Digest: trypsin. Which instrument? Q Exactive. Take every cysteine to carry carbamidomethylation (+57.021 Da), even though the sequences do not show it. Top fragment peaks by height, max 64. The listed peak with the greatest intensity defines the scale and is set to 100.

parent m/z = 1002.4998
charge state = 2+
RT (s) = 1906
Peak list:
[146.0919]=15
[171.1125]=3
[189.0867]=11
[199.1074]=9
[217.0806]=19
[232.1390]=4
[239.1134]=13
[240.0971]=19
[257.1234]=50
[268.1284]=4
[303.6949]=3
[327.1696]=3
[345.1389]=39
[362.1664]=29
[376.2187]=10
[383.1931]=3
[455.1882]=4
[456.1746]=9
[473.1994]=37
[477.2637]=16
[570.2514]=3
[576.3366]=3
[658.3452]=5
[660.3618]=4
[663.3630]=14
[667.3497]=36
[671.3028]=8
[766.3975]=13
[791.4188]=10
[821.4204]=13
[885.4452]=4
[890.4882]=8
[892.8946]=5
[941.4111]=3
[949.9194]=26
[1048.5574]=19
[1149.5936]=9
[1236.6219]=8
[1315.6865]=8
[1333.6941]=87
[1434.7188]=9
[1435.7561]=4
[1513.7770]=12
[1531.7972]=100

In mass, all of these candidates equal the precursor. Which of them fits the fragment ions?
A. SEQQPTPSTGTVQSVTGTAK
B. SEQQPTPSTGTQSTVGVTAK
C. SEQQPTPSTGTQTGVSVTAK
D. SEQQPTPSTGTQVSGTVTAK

Best fit: A

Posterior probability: 99%
Ions assigned: 171.1125: internal-PT-CO | 189.0867: a2 | 199.1074: internal-PT | 217.0806: b2 | 257.1234: internal-QQ | 345.1389: b3 | 376.2187: y4 | 383.1931: internal-PTPS | 455.1882: b4-H2O | 456.1746: b4-NH3 | 473.1994: b4 | 477.2637: y5 | 570.2514: b5 | 576.3366: y6 | 658.3452: y14-H2O^2+ | 663.3630: y7 | 667.3497: y14^2+ | 671.3028: b6 | 766.3975: y16^2+ | 791.4188: y8 | 821.4204: y17-H2O^2+ | 885.4452: y18-H2O^2+ | 890.4882: y9 | 1048.5574: y11 | 1149.5936: y12 | 1236.6219: y13 | 1315.6865: y14-H2O | 1333.6941: y14 | 1434.7188: y15 | 1513.7770: y16-H2O | 1531.7972: y16